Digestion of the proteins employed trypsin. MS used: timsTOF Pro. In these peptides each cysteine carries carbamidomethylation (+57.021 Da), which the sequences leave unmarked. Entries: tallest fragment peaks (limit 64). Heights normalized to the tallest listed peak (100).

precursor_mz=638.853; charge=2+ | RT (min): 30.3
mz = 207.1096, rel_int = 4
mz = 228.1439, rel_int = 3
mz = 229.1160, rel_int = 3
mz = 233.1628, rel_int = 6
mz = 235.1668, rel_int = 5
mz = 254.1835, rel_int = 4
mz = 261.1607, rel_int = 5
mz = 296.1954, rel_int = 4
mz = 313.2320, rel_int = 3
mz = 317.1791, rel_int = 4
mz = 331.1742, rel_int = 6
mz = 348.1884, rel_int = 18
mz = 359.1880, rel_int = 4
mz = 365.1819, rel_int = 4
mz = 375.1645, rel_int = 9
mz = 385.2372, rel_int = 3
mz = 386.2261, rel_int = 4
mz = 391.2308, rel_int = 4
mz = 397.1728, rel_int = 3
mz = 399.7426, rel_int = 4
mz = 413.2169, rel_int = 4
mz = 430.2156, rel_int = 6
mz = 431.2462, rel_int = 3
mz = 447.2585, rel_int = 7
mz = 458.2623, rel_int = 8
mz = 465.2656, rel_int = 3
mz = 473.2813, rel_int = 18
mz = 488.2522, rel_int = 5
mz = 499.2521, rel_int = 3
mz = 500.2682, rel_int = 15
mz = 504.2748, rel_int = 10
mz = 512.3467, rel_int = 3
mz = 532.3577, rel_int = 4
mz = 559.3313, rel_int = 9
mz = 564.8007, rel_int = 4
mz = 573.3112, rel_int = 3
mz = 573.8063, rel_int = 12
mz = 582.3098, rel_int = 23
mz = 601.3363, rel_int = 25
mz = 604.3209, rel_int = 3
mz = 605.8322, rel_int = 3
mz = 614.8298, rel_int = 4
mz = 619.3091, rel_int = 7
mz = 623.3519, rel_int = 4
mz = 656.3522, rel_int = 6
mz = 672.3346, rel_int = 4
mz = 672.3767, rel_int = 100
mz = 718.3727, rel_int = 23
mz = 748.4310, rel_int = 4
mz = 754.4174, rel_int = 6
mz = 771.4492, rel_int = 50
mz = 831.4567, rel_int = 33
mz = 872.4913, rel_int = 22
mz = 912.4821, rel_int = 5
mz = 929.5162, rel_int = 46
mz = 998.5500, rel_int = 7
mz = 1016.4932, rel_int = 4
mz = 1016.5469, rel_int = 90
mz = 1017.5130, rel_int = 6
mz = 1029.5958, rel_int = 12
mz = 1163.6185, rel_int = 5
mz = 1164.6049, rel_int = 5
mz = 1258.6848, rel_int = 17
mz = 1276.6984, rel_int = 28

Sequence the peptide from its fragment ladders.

Precursor m/z 638.853, charge 2+, neutral mass 1275.691 Da.

y ladder, read from the C-terminal end, beginning with water plus a proton (19.018):
y 473.2813: +454.2635 = unidentified residues
y 601.3363: +128.0550 = Q
y 672.3767: +71.0404 = A
y 771.4492: +99.0725 = V
y 872.4913: +101.0421 = T
y 929.5162: +57.0249 = G
y 1016.5469: +87.0307 = S
y 1163.6185: +147.0716 = F
Difference between MH+ and the last y ion: 113.08 = L/I

In the b series, reading runs from the N-terminus and begins at a proton (1.007):
b2 261.1607: +260.1534 = a gap that could be F + L/I
b3 348.1884: +87.0277 = S

So far the sequence reads LFSGTVAQ[454.2635], with masses in place of the unread parts. I and L are not distinguished.

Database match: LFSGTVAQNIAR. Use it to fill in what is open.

Gap 454.2635 -> NIAR (454.265)
The peptide's calculated mass is 1275.694 Da.

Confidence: high, 99%
Ion assignments:
y2-H2O: 228.1439
a2: 233.1628
b2: 261.1607
b3: 348.1884
y7²⁺: 386.2261
y9²⁺: 465.2656
y4: 473.2813
b5-H2O: 488.2522
y10-NH3²⁺: 500.2682
y11-H2O²⁺: 573.3112
y11-NH3²⁺: 573.8063
y11²⁺: 582.3098
y5: 601.3363
y6: 672.3767
y7-NH3: 754.4174
y7: 771.4492
y8: 872.4913
y9-NH3: 912.4821
y9: 929.5162
y10-H2O: 998.5500
y10: 1016.5469
y11: 1163.6185
parent: 1276.6984